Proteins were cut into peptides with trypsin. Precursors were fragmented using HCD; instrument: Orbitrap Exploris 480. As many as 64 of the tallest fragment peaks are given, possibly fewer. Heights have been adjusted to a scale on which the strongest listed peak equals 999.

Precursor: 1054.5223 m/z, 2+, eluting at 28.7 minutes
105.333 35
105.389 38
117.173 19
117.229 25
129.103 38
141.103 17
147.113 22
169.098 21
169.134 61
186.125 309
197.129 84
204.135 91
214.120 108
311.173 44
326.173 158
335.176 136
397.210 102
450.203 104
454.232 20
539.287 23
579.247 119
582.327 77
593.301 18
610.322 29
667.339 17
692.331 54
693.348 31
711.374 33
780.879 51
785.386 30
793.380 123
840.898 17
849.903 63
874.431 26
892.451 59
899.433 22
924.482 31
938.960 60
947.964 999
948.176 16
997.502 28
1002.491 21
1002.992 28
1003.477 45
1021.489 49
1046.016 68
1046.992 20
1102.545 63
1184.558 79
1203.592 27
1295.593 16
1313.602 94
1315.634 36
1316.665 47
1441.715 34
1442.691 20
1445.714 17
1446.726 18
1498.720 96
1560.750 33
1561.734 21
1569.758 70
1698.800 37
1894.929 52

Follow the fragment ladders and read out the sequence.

The precursor m/z of 1054.5223 at charge 2+ translates to a neutral mass of 2107.030 Da.

Series: y; read from: C-terminus; start: water plus a proton (19.018):
y1 147.113: +128.095 = K
y2 204.135: +57.022 = G
y3 335.176: +131.041 = M
y4 450.203: +115.027 = D
y5 579.247: +129.044 = E
y6 692.331: +113.084 = L/I
y7 793.380: +101.049 = T
y8 892.451: +99.071 = V
y9 1021.489: +129.038 = E
y10 1184.558: +163.069 = Y
y11 1313.602: +129.044 = E
y13 1498.720: +185.118 = possibly G + K (order not shown)
y14 1569.758: +71.038 = A
y15 1698.800: +129.042 = E
y17 1894.929: +196.129 = possibly P + V (order not shown)
Delta mass, final y ion to intact peptide (MH+): 213.11 = possibly G + R, or N + V (order not shown)

b series (read from the N-terminus; start 1.007, a proton):
b2 214.120: +213.113 = possibly G + R, or N + V (order not shown)
b3 311.173: +97.053 = P
b5 539.287: +228.114 = possibly D + L/I, or E + V (order not shown)
b6 610.322: +71.035 = A
b7 667.339: +57.017 = G
b9 924.482: +257.143 = possibly E + K, or R + T (order not shown)

b 311.173 plus y 1698.800 differs from the neutral mass plus two protons by 99.07 = V
b 667.339 plus y 1313.602 differs from the neutral mass plus two protons by 128.10 = K

Reading, N- to C-terminus: [213.113 Da]PVEAGKEYEVTLEDMGK (unresolved stretches are given as masses). L is written for L/I.

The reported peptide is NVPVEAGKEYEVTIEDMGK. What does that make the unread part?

213.113 Da is NV, whose residues add up to 213.111.
Peptide mass: 2107.014 Da (calculated).

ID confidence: 0.99
Annotated peaks: 129.10 y1-H2O; 147.11 y1; 169.13 int. VP-CO; 186.13 a2; 197.13 int. VP; 204.14 y2; 214.12 b2; 311.17 b3; 326.17 int. PVE; 335.18 y3; 397.21 int. PVEA; 450.20 y4; 454.23 b9-NH3++; 539.29 b5; 579.25 y5; 582.33 a6; 593.30 b6-NH3; 610.32 b6; 667.34 b7; 692.33 y6; 785.39 y14++; 793.38 y7; 840.90 y15-H2O++; 849.90 y15++; 874.43 y8-H2O; 892.45 y8; 899.43 y16++; 924.48 b9; 938.96 y17-H2O++; 947.96 y17++; 997.50 y18++; 1003.48 y9-H2O; 1021.49 y9; 1046.02 precursor-NH3++; 1184.56 y10; 1295.59 y11-H2O; 1313.60 y11; 1498.72 y13; 1569.76 y14; 1698.80 y15; 1894.93 y17